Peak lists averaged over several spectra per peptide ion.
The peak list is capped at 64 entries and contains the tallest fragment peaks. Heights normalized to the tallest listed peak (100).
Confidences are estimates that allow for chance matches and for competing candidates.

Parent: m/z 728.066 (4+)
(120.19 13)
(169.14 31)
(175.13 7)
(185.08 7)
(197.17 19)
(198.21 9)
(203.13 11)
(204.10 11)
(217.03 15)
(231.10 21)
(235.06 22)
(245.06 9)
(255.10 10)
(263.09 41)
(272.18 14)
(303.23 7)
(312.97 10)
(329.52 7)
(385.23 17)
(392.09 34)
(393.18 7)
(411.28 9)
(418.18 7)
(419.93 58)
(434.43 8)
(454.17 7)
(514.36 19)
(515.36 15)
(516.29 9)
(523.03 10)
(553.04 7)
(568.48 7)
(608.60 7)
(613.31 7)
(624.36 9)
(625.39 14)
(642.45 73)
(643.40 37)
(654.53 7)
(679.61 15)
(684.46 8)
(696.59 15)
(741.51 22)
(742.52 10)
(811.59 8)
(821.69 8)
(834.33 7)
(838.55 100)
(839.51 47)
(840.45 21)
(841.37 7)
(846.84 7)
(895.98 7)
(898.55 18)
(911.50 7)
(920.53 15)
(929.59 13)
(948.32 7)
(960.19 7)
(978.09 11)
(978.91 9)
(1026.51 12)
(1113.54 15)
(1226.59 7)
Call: FDEMSETSSSHGGHTSAGS[+79.9663]VPVQELPR, 25%; else FDEMSETSSS[+79.9663]HGGHTSAGSVPVQELPR, 20%; else FDEMSETSSSHGGHTS[+79.9663]AGSVPVQELPR, 20%; else FDEMSETSS[+79.9663]SHGGHTSAGSVPVQELPR, 10%
The site of the modification is ambiguous.
Explained peaks (first sequence):
(120.19 13) "imm(F)"
(169.14 31) "unassigned"
(175.13 7) "y1"
(185.08 7) "unassigned"
(197.17 19) "unassigned"
(198.21 9) "unassigned"
(203.13 11) "unassigned"
(204.10 11) "unassigned"
(217.03 15) "unassigned"
(231.10 21) "unassigned"
(235.06 22) "unassigned"
(245.06 9) "b2-H2O"
(255.10 10) "unassigned"
(263.09 41) "b2"
(272.18 14) "y2"
(303.23 7) "unassigned"
(312.97 10) "unassigned"
(329.52 7) "unassigned"
(385.23 17) "y3"
(392.09 34) "b3"
(393.18 7) "b3 M+1"
(411.28 9) "unassigned"
(418.18 7) "unassigned"
(419.93 58) "y7 2+"
(434.43 8) "unassigned"
(454.17 7) "unassigned"
(514.36 19) "y4"
(515.36 15) "unassigned"
(516.29 9) "unassigned"
(523.03 10) "unassigned"
(553.04 7) "y9 2+"
(568.48 7) "unassigned"
(608.60 7) "unassigned"
(613.31 7) "unassigned"
(624.36 9) "y5-H2O"
(625.39 14) "y5-NH3"
(642.45 73) "y5"
(643.40 37) "y5 M+1"
(654.53 7) "unassigned"
(679.61 15) "unassigned"
(684.46 8) "unassigned"
(696.59 15) "unassigned"
(741.51 22) "y6"
(742.52 10) "y6 M+1"
(811.59 8) "unassigned"
(821.69 8) "unassigned"
(834.33 7) "unassigned"
(838.55 100) "y7"
(839.51 47) "unassigned"
(840.45 21) "unassigned"
(841.37 7) "unassigned"
(846.84 7) "unassigned"
(895.98 7) "y17-H2O 2+"
(898.55 18) "unassigned"
(911.50 7) "unassigned"
(920.53 15) "y8-NH3"
(929.59 13) "unassigned"
(948.32 7) "unassigned"
(960.19 7) "unassigned"
(978.09 11) "b19-H2O 2+"
(978.91 9) "unassigned"
(1026.51 12) "y20-H2O 2+"
(1113.54 15) "unassigned"
(1226.59 7) "unassigned"

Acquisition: The sample is from Zea mays. Dissociation method: HCD. Expect fragment mass errors of up to 0.5 m/z.